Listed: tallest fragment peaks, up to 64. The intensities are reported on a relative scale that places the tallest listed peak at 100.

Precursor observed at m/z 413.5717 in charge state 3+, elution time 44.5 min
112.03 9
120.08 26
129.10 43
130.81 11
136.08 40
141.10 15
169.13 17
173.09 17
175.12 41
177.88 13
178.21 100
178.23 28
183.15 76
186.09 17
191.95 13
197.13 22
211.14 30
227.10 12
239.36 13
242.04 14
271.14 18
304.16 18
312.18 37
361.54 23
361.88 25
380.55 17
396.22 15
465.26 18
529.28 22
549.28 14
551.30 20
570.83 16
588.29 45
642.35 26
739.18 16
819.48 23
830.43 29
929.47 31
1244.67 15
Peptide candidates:
#1 VPIVK[GG]FEHR	0.99
Molecular formula: C57H91N17O14
Calculated mass: 1237.6931 Da
Bonds covered: 7 of 8
Measured neutral mass: 1237.693 Da
Order not fixed by the main ion series: F6-E7
Matched peaks:
mz,ion
588.29,y4
175.12,y1
312.18,y2
830.43,y5
120.08,immonium F
197.13,b2
465.26,y6 2+
380.55,y8 3+
169.13,a2

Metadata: Organism of origin: Homo sapiens. Recorded for this sample: strain: HEK293T; material: cells; genotype: mysterin RING finger mutant (H4014N) overexpression; extract: K-ε-GG ubiquitin remnant peptide enrichment. Enzyme: trypsin. These are HCD spectra acquired on Orbitrap Fusion Lumos.